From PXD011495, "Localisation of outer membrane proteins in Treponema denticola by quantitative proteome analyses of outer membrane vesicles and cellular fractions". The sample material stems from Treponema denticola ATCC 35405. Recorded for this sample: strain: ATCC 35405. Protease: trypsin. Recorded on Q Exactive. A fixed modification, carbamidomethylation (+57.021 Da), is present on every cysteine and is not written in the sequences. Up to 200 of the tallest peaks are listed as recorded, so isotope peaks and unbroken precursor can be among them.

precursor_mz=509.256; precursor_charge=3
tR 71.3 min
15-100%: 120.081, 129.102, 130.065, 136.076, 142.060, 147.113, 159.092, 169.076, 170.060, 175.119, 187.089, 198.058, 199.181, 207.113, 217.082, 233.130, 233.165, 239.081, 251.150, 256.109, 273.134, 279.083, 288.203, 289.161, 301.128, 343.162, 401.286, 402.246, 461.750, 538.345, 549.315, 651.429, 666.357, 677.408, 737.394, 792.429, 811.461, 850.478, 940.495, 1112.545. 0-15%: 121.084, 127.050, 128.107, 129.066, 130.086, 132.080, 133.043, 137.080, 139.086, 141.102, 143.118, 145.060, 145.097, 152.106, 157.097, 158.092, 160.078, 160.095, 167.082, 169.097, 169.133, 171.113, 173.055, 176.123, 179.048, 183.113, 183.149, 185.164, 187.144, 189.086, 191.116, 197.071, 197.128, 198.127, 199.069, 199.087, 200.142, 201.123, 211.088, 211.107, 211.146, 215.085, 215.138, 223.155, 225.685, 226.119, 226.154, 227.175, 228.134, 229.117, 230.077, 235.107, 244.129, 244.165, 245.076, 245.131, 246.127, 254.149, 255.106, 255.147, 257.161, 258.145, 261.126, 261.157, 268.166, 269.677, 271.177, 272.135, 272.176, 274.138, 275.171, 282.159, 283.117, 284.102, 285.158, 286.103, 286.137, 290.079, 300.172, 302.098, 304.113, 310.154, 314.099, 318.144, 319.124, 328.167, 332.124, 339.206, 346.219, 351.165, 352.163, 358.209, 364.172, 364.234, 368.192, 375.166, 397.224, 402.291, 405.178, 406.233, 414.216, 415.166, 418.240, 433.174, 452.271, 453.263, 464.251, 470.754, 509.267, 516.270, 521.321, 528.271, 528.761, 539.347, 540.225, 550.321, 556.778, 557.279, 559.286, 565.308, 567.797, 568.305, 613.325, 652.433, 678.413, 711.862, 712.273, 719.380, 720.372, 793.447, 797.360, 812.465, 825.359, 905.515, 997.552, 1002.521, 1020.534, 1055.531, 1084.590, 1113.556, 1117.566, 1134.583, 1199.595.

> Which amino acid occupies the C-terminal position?
Residue: arginine (R).

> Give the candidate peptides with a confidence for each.
NWLGDECLHLIR
Reliability: near certain
Also possible: n/a

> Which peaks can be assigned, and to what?
133.043 → immonium C(cam)
158.092 → y(1)-NH3
159.092 → immonium W
160.095 → immonium W 13C
175.119 → y(1)
176.123 → y(1) 13C
269.677 → y(4)++
271.177 → y(2)-NH3
273.134 → a(2)
274.138 → a(2) 13C
283.117 → b(2)-H2O
284.102 → b(2)-NH3
286.137 → int. LGD
288.203 → y(2)
301.128 → b(2)
302.098 → int. GDE
364.234 → int. LHL
401.286 → y(3)
402.291 → y(3) 13C
406.233 → y(6)++
414.216 → b(3)
461.750 → y(7)-H2O++
470.754 → y(7)++
521.321 → y(4)-NH3
528.271 → y(8)++
538.345 → y(4)
539.347 → y(4) 13C
540.225 → int. ECLH
556.778 → y(9)++
557.279 → y(9)++ 13C
613.325 → y(10)++
651.429 → y(5)
652.433 → y(5) 13C
811.461 → y(6)
812.465 → y(6) 13C
940.495 → y(7)
1055.531 → y(8)
1112.545 → y(9)
1113.556 → y(9) 13C
Probably co-isolated: ILTDSFIATFKDR (3+), giving b(2) 227.175, y(3) 418.240, y(4) 565.308, y(5) 666.357, y(6) 737.394, y(7) 850.478, y(8) 997.552